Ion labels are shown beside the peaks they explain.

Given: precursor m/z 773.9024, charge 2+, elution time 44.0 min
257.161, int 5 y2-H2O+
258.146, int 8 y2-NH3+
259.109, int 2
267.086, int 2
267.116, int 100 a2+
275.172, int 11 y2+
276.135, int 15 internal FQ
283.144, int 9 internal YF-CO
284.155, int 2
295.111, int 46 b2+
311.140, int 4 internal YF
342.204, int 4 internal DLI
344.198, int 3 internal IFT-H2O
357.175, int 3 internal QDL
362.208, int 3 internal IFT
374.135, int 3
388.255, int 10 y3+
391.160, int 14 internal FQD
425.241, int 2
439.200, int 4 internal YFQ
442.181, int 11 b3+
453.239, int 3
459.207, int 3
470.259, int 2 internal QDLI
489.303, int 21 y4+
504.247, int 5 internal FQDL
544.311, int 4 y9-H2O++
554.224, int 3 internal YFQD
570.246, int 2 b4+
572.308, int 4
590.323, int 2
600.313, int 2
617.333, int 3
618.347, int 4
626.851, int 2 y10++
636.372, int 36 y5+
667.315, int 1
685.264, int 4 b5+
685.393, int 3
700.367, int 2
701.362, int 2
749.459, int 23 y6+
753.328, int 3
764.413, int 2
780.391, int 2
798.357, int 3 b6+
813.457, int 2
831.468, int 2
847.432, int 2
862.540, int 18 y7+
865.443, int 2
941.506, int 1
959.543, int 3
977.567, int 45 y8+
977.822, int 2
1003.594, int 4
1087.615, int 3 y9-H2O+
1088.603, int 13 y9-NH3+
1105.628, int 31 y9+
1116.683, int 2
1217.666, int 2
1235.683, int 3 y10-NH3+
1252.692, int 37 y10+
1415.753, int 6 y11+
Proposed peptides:
1. MYFQDLIFTLQK (0.99)
Precursor mass error: +0.1 ppm; Explained intensity: 88%; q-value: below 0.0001; Source protein: Glycine--tRNA ligase alpha subunit (glyQ, A0AAE6KSF3); Taxon: Myxococcus xanthus

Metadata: The biological material was derived from Myxococcus xanthus. Conditions of this sample: material: cells; treatment: biotin 100 µM and cephalexin 35 µg/ml; time: 4 h; medium: 1% CTT liquid medium; extract: streptavidin enrichment of biotinylated proteins, on-bead tryptic digest. Enzyme: trypsin. Fragmentation by HCD; spectra measured on Orbitrap Exploris 480.